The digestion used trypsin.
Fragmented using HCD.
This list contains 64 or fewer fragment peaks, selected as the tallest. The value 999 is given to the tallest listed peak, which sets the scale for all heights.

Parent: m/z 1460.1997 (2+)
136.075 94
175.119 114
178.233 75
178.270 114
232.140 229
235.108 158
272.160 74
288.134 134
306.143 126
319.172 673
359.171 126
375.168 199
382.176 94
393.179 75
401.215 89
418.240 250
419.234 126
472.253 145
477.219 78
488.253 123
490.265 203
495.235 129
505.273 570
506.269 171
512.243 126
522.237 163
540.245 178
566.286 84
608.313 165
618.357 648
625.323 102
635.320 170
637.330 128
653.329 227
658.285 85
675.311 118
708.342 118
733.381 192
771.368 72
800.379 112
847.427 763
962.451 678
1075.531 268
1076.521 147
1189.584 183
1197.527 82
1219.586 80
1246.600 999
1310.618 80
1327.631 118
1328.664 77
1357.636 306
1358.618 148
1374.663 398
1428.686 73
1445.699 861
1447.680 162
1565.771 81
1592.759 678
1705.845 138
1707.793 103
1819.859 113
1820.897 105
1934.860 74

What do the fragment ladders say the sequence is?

The precursor has m/z 1460.1997 and charge 2+, which gives a neutral mass of 2918.385 Da.

y fragments, read from the C-terminus, starting with one water and one proton (19.018):
y1 175.119: +156.101 = R
y2 232.140: +57.021 = G
y3 319.172: +87.032 = S
y4 418.240: +99.068 = V
y5 505.273: +87.033 = S
y6 618.357: +113.084 = L/I
y7 733.381: +115.024 = D
y8 847.427: +114.046 = N
y9 962.451: +115.024 = D
y10 1075.531: +113.080 = L/I
y11 1189.584: +114.053 = N
y12 1246.600: +57.016 = G
y13 1374.663: +128.063 = Q
y14 1445.699: +71.036 = A
y15 1592.759: +147.060 = F
y16 1705.845: +113.086 = L/I
Last y ion to MH+: 1213.55 = unidentified residues

The b series goes from the N-terminus, and its starting value is a proton (1.007):
b2 235.108: +234.101 = perhaps A + Y, or F + S, or H + P (order unknown)
b3 382.176: +147.068 = F
b5 540.245: +158.069 = perhaps A + S, or G + T (order unknown)
b6 653.329: +113.084 = L/I
b? 1327.631: +674.302 = unidentified residues

Joining the ladders at b 653.329 and y 1705.845: 561.23 = unidentified residues

Putting the steps together: <gap 234.101>F<gap 158.069>L<gap 561.23>LFAQGNLDNDLSVSGR. This is not a full sequence. L = Leu or Ile.

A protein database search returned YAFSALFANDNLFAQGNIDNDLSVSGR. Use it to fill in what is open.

Gap 234.101 -> YA (234.100)
Gap 158.069 -> SA (158.069)
Gap 561.23 -> FANDN (561.218)
Peptide mass: 2918.383 Da (calculated).

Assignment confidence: 99%
Fragment assignments: 136.075: imm Y | 175.119: y1 | 232.140: y2 | 235.108: b2 | 272.160: internal SAL | 288.134: internal AFS-H2O | 306.143: internal AFS | 319.172: y3 | 382.176: b3 | 401.215: y4-NH3 | 418.240: y4 | 505.273: y5 | 522.237: b5-H2O | 540.245: b5 | 618.357: y6 | 635.320: b6-H2O | 653.329: b6 | 733.381: y7 | 847.427: y8 | 962.451: y9 | 1075.531: y10 | 1189.584: y11 | 1197.527: b11-NH3 | 1246.600: y12 | 1327.631: b12 | 1357.636: y13-NH3 | 1374.663: y13 | 1445.699: y14 | 1592.759: y15 | 1705.845: y16